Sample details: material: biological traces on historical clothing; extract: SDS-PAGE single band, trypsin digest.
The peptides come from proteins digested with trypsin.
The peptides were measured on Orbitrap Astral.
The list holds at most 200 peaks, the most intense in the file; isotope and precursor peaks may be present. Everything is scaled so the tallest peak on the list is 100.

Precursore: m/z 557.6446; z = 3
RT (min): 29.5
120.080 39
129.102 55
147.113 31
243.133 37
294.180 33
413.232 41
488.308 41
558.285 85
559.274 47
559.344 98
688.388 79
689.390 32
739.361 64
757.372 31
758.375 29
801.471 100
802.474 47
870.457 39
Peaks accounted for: y1-H2O = 129.102; y1 = 147.113; int. LE = 243.133; y4 = 488.308; b5 = 559.274; y5 = 559.344; y6 = 688.388; y6 iso1 = 689.390; b7-H2O = 739.361; b7 = 757.372; b7 iso1 = 758.375; y7 = 801.471; y7 iso1 = 802.474; b8 = 870.457
Matches:
#1 VKDTDPTILEAVLEK - high, 99%
Intensity explained: 79%
Cleavages seen: 7 of 14
Observed mass: 1669.912 Da
Order not fixed by the main ion series: V1-D5, P6-T7, V12-E14